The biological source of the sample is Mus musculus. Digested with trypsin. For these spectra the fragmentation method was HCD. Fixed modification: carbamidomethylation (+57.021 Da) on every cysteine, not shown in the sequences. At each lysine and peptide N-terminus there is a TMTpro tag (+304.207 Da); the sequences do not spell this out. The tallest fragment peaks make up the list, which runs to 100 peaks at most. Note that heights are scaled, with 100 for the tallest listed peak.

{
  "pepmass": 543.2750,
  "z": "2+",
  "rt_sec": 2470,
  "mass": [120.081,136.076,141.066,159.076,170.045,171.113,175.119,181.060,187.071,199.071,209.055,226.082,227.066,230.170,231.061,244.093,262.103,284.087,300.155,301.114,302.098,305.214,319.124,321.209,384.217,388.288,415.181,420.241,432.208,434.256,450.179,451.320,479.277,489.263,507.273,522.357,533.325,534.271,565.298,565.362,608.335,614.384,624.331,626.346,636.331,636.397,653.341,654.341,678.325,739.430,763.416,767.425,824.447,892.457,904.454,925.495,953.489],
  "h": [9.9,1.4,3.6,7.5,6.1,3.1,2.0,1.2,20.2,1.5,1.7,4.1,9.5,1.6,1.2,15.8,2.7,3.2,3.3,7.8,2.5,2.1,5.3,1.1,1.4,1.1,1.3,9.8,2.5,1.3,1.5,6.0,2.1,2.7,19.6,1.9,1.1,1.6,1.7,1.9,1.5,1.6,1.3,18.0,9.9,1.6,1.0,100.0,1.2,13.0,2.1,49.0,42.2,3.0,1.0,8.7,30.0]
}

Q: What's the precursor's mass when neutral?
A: Neutral mass = 2 × (m/z − 1.00728) = 1084.535 Da.

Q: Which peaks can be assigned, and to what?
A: y2 +EN (262.103), y3 +G (319.124), y4 +I (432.208), b1 +D (420.241), b2 +S (507.273), b3 +F (654.341), b4 +I (767.425), b5 +G (824.447), b6 +E (953.489), y2-H2O (244.093), y3-H2O (301.114), y3-NH3 (302.098), y4-NH3 (415.181), b2-H2O (489.263), b3-H2O (636.331), a2 (479.277), a3 (626.346), a4 (739.430), a6 (925.495), precursor-H2O++ (534.271), int. GE-CO (159.076), int. IG (171.113), int. GE (187.071), int. IGE (300.155), imm F (120.081), tag ion (305.214)

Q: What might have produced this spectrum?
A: DSFIGEN [near certain, 99%]